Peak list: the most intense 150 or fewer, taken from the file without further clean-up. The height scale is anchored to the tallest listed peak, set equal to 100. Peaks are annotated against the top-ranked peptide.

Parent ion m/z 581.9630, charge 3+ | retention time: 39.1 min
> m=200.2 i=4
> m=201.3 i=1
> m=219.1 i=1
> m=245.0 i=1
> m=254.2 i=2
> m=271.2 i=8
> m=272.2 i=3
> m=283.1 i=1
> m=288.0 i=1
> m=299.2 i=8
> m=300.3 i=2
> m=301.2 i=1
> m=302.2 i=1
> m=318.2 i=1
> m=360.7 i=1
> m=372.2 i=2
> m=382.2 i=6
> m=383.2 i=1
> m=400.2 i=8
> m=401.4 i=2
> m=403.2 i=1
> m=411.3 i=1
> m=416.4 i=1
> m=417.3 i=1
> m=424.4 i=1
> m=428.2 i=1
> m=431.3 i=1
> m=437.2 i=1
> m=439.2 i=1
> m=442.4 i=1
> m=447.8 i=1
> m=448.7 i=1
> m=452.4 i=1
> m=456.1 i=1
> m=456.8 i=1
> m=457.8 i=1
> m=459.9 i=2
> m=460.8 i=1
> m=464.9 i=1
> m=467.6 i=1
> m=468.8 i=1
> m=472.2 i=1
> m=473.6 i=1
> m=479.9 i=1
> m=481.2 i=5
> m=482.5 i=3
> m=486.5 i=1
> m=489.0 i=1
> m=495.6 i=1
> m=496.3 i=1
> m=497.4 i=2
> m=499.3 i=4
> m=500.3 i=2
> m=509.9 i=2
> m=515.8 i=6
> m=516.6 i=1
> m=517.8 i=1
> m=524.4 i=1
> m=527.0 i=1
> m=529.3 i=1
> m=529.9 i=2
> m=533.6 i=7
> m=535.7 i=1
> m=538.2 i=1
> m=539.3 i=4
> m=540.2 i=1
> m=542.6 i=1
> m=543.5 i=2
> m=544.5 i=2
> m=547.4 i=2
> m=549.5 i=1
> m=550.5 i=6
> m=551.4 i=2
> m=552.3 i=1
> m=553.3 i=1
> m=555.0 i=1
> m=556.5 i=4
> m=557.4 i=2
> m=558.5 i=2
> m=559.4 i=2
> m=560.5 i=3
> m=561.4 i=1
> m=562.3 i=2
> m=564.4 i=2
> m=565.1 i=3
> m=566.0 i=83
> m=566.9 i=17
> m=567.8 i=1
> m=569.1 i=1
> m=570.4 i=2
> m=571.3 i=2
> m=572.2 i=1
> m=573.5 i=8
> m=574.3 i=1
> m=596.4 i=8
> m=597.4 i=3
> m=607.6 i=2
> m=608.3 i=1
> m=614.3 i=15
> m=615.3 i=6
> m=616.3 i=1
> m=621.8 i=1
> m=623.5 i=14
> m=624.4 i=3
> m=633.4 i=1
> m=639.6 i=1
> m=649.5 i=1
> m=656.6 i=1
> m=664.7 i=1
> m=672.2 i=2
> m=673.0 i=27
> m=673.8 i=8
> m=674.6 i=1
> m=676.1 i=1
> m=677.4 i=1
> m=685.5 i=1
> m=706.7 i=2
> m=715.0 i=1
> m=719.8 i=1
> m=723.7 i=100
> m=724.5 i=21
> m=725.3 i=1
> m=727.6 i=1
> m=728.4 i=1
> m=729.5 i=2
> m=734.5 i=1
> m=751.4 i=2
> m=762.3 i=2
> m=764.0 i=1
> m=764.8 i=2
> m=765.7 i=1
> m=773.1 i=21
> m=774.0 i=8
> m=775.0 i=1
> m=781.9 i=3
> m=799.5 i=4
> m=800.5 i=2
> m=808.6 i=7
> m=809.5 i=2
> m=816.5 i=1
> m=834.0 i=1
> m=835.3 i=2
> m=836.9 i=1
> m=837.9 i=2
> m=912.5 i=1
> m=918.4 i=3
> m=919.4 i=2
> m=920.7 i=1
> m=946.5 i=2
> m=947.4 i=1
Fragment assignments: b3 = 200.2; y2-NH3 or a4 = 271.2; b4 = 299.2; b5-H2O = 382.2; b5-H2O 13C = 383.2; b6-H2O = 481.2; b6 = 499.3; b11^2 = 556.5; y9^2 = 566.0; b7-H2O = 596.4; b7-H2O 13C = 597.4; b7 = 614.3; y10^2 = 623.5; y11^2 = 673.0; y12^2 = 723.7; y13^2 = 773.1; y14^2 = 808.6
ID: AGAVTVDPREDSEEIR
Est. probability: 0.99
PTMs: none
Monoisotopic mass: 1742.8435 Da
Precursor error: +13.6 ppm
Share of listed intensity explained: 55%
Precursor neutral mass: 1742.867 Da

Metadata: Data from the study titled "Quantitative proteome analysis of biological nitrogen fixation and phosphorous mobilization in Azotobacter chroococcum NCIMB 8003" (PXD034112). Recorded for this sample: organism: Azotobacter chroococcum; strain: NCIMB 8003; material: cells. The protease used was trypsin. Which instrument and fragmentation? Orbitrap Fusion and CID. MS2 resolution: low (0.5 m/z tolerance).